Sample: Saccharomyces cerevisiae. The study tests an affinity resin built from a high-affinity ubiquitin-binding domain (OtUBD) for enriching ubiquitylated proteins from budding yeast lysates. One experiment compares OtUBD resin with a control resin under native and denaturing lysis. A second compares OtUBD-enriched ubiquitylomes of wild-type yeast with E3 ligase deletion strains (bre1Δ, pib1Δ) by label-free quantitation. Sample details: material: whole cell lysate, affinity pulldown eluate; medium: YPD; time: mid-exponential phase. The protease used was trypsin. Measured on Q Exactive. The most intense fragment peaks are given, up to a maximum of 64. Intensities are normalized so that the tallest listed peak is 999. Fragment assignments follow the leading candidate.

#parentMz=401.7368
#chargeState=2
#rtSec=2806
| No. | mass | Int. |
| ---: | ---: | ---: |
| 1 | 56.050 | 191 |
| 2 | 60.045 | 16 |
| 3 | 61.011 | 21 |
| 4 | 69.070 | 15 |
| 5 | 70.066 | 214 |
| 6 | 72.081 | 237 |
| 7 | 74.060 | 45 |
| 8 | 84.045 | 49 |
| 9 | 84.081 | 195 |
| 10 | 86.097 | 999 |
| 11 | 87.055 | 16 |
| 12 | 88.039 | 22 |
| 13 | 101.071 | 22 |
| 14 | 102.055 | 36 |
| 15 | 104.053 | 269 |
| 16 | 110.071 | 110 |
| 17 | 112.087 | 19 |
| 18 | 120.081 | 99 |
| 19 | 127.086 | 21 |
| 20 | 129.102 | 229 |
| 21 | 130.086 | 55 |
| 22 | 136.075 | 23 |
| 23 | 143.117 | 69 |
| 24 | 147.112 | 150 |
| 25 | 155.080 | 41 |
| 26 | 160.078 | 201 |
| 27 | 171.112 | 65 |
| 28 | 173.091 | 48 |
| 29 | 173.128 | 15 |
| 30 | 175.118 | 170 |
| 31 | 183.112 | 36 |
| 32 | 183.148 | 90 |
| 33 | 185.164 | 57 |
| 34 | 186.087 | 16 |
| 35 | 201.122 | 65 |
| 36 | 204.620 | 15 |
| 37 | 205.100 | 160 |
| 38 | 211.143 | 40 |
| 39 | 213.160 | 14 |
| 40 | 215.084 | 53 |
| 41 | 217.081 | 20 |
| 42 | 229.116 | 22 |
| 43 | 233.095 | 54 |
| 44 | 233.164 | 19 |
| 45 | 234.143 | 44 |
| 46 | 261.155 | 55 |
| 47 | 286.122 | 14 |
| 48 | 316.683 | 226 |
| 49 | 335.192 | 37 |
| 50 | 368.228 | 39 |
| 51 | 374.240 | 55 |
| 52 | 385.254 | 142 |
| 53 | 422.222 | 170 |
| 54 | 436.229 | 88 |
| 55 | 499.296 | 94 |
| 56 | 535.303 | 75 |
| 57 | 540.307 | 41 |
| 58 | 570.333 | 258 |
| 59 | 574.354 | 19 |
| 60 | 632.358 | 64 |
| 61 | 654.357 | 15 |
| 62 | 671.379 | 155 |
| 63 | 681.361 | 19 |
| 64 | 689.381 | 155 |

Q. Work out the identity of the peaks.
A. y1+ +K = 147.11; y2+ +S = 234.14; y3+ +T = 335.19; y4+ +S = 422.22; y5+ +I = 535.30; y6+ +P = 632.36; y6++ = 316.68; y7+ +G = 689.38; b2+ +LG = 171.11; y1-H2O+ = 129.10; y1-NH3+ = 130.09; a2+ = 143.12; internal-GP-CO = 127.09; internal-GP = 155.08; internal-IS-CO = 173.13; internal-IS-H2O = 183.11; internal-PI-CO = 183.15; internal-IS = 201.12; internal-PI = 211.14; Imm-S = 60.05; Imm-P = 70.07; Imm-T = 74.06; Imm-K-NH3 = 84.08; Imm-L/I = 86.10

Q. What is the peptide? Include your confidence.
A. LGPISTSK - very strong, 99%
Likely also present: MTANPLR (2+), giving y1+ = 175.12; b2+ = 233.10; y3+ = 385.25; y4+ = 499.30; y5+ = 570.33; y6+ = 671.38